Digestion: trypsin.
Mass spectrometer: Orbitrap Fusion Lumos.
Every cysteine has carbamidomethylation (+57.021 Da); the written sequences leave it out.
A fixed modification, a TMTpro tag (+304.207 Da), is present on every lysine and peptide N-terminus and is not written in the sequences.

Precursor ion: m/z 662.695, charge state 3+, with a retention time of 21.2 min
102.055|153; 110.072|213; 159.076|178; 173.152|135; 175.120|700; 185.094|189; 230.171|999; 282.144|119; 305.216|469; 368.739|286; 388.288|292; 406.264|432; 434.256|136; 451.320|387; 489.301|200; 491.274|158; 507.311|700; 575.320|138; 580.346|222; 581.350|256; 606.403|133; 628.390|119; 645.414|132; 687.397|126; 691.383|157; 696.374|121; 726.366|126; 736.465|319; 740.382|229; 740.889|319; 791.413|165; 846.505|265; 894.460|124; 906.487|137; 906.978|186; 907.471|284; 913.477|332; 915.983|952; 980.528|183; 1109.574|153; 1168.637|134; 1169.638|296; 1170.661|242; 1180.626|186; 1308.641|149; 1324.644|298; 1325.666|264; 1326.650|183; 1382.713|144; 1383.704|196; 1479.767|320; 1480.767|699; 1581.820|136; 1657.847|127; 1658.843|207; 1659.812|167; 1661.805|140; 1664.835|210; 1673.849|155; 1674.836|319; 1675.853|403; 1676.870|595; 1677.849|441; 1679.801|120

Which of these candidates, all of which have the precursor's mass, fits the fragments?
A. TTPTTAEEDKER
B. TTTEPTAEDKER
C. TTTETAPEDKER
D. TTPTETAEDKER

A, which is TTPTTAEEDKER.

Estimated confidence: confident
Ion assignments:
- y1, 175.120
- b2, 507.311
- intact tag, 305.216
- b1, 406.264
- y10, 1479.767
- y10^2 iso1, 740.889
- y3, 736.465
- y3^2, 368.739
- y10^2, 740.382
- b2-18, 489.301
- y7, 1180.626
- y5, 980.528
- y6, 1109.574
- imm. E, 102.055
- y9, 1382.713
- b11^2, 906.487
- b4-18, 687.397